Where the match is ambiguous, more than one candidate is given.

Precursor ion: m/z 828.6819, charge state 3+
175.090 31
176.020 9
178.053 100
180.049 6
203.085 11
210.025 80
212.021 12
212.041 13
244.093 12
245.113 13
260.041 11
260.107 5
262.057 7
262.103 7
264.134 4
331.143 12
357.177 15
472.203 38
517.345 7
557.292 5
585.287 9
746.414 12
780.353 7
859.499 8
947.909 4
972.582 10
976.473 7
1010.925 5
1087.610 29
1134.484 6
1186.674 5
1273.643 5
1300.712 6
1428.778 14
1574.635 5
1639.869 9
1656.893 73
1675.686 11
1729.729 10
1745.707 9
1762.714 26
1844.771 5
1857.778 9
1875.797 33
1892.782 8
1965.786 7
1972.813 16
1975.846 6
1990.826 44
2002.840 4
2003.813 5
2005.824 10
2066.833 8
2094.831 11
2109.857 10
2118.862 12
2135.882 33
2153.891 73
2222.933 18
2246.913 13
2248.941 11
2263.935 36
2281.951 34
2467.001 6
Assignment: not identified
Precursor neutral mass: 2483.024 Da

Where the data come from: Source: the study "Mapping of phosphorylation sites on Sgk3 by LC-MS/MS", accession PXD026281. Species sampled: Homo sapiens. The study maps phosphorylation sites on recombinant human Sgk3 kinase purified from two expression hosts, insect Sf9 cells and human HEK 293T cells, to check stimulation loop, turn motif and hydrophobic motif phosphorylation. Each purified protein was digested with GluC and analysed by LC-MS/MS. Experimental condition: strain: Sf9 insect cells (expression host); material: purified recombinant Sgk3 protein; extract: GluC digest. Proteins were proteolysed with Glu-C. Instrument: Q Exactive. These are deconvoluted peaks, so an ion of higher charge, the precursor included, can appear at its 1+ m/z.